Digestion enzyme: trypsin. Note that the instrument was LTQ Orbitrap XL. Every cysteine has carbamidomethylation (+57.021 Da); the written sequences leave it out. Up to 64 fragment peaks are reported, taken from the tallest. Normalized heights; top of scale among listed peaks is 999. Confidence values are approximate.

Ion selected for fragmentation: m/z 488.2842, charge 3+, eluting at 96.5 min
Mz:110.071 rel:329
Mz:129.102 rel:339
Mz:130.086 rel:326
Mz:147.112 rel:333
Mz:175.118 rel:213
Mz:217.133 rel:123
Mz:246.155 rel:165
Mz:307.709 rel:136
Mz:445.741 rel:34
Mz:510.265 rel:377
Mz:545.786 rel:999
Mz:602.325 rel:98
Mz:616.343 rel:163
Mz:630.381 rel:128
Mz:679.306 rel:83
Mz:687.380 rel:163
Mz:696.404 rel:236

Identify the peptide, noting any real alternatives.
SLRPLEHGEALLK (0.99)

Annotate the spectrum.
147.11 is y1; 630.38 is y6; 696.40 is b6; 445.74 is b8^2+; 510.27 is b9^2+; 545.79 is b10^2+; 602.33 is b11^2+; 129.10 is y1-H2O; 130.09 is y1-NH3; 110.07 is immonium H

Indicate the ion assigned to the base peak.
The ion b10^2+ gives the peak at m/z 545.786; it corresponds to the first 10 residues (SLRPLEHGEA), charge 2+.

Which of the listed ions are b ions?
b6, b8, b9, b10 and b11.

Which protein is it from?
alcohol dehydrogenase (adhP, Q88G86), residues 18 to 30.